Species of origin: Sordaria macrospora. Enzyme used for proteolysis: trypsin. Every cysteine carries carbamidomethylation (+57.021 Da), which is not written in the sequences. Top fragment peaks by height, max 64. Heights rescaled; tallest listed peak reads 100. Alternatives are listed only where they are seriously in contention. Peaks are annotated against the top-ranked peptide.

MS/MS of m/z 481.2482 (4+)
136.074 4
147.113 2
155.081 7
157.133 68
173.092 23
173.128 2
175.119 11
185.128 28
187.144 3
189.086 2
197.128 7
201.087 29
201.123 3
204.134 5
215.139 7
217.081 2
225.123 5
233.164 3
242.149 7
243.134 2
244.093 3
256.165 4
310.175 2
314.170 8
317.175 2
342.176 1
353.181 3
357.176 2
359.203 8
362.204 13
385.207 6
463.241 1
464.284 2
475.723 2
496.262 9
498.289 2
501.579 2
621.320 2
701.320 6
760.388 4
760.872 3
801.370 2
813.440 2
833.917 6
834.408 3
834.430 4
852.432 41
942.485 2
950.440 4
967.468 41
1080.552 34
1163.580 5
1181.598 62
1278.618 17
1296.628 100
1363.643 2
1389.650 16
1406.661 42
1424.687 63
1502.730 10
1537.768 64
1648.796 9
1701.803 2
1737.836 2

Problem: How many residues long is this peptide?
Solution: 17 amino acid residues.

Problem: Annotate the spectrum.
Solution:
| m/z | ion |
|---|---|
| 1296.628 | y11 |
| 157.133 | a2 |
| 1537.768 | y13 |
| 1424.687 | y12 |
| 1181.598 | y10 |
| 967.468 | y8 |
| 1080.552 | y9 |
| 201.087 | internal AE |
| 185.128 | b2 |
| 173.092 | internal AE-CO |
| 1278.618 | y11-H2O |
| 362.204 | y6²⁺ |
| 175.119 | y1 |
| 496.262 | y4 |
| 1648.796 | y14-H2O |
| 314.170 | internal LAE |
| 359.203 | y3 |
| 242.149 | internal LQ |
| 197.128 | internal TI-H2O |
| 215.139 | internal TI |
| 385.207 | b4 |
| 833.917 | y14²⁺ |
| 225.123 | internal EL-H2O |
| 1163.580 | y10-H2O |
| 760.388 | y13-H2O²⁺ |
| 834.430 | y7-H2O |
| 256.165 | b3 |
| 950.440 | y8-NH3 |
| 244.093 | internal QD |
| 760.872 | y13-NH3²⁺ |
| 187.144 | internal TI-CO |
| 498.289 | b5 |
| 357.176 | internal LQD |
| 475.723 | y8-NH3²⁺ |
| 1737.836 | y15 |
| 217.081 | internal DT |
| 189.086 | internal DT-CO |
| 243.134 | internal EL |
| 342.176 | y3-NH3 |

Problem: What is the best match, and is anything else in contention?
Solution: ALAELQDTIDEARHPSR 99%